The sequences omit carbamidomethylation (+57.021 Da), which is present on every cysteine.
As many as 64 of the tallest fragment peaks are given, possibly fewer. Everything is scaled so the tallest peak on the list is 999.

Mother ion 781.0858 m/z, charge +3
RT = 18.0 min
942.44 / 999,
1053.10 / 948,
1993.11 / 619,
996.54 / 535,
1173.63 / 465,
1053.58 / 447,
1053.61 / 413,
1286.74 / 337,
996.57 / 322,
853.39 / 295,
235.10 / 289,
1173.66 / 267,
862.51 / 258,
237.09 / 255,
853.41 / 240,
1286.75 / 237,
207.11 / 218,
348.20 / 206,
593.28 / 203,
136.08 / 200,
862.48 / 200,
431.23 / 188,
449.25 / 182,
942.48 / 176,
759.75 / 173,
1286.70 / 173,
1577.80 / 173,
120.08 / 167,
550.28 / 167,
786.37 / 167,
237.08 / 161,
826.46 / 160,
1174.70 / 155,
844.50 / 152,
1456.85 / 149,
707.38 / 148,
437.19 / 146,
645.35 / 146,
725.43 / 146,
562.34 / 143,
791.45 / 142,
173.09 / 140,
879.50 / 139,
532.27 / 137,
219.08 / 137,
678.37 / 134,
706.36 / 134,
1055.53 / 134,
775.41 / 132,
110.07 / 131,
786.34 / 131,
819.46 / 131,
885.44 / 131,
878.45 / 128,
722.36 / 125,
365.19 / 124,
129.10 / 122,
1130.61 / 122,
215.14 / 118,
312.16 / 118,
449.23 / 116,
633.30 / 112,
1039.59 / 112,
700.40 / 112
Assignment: YALTLTKAPVDLLGVAHNNLM(ox)A - very high, 99%
Modifications: oxidation on M21; Formula: C105H173N27O31S; Calculated monoisotopic mass: 2340.2512 Da; Error: -6.7 ppm; Cleavages seen: 12 of 21; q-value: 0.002; Source protein: Complement C4-A (C4A, P0C0L4); Location: 1198-1219; Protein's organism: Homo sapiens
Ions assigned:
942.44 / 999 (y9),
1053.10 / 948 (b20²⁺),
1993.11 / 619 (unassigned),
996.54 / 535 (b19²⁺),
1173.63 / 465 (unassigned),
1053.58 / 447 (unassigned),
1053.61 / 413 (unassigned),
1286.74 / 337 (b12),
996.57 / 322 (unassigned),
853.39 / 295 (unassigned),
235.10 / 289 (b2),
1173.66 / 267 (b11),
862.51 / 258 (b8),
237.09 / 255 (y2),
853.41 / 240 (unassigned),
1286.75 / 237 (unassigned),
207.11 / 218 (a2),
348.20 / 206 (b3),
593.28 / 203 (unassigned),
136.08 / 200 (Imm-Y),
862.48 / 200 (unassigned),
431.23 / 188 (b4-H2O),
449.25 / 182 (b4),
942.48 / 176 (unassigned),
759.75 / 173 (unassigned),
1286.70 / 173 (unassigned),
1577.80 / 173 (unassigned),
120.08 / 167 (unassigned),
550.28 / 167 (unassigned),
786.37 / 167 (y7),
237.08 / 161 (unassigned),
826.46 / 160 (unassigned),
1174.70 / 155 (unassigned),
844.50 / 152 (b8-H2O),
1456.85 / 149 (b14),
707.38 / 148 (unassigned),
437.19 / 146 (int. AHNN),
645.35 / 146 (b6-H2O),
725.43 / 146 (unassigned),
562.34 / 143 (b5),
791.45 / 142 (unassigned),
173.09 / 140 (y2-CH4SO),
879.50 / 139 (unassigned),
532.27 / 137 (unassigned),
219.08 / 137 (y2-H2O),
678.37 / 134 (unassigned),
706.36 / 134 (unassigned),
1055.53 / 134 (y10),
775.41 / 132 (precursor-NH3³⁺),
110.07 / 131 (Imm-H),
786.34 / 131 (unassigned),
819.46 / 131 (unassigned),
885.44 / 131 (y8),
878.45 / 128 (y9-CH4SO),
722.36 / 125 (y7-CH4SO),
365.19 / 124 (int. GVAH),
129.10 / 122 (unassigned),
1130.61 / 122 (unassigned),
215.14 / 118 (unassigned),
312.16 / 118 (int. PVD),
449.23 / 116 (unassigned),
633.30 / 112 (unassigned),
1039.59 / 112 (unassigned),
700.40 / 112 (b13²⁺)

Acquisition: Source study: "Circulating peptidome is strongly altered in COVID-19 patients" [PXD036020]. Organism of origin: Homo sapiens. Sample details: material: citrate plasma; extract: peptides (anion exchange enrichment, C18 SPE); clinical group: SARS-CoV-2 negative control. Digestion enzyme: none used. The mass spectrometer was Q Exactive Plus.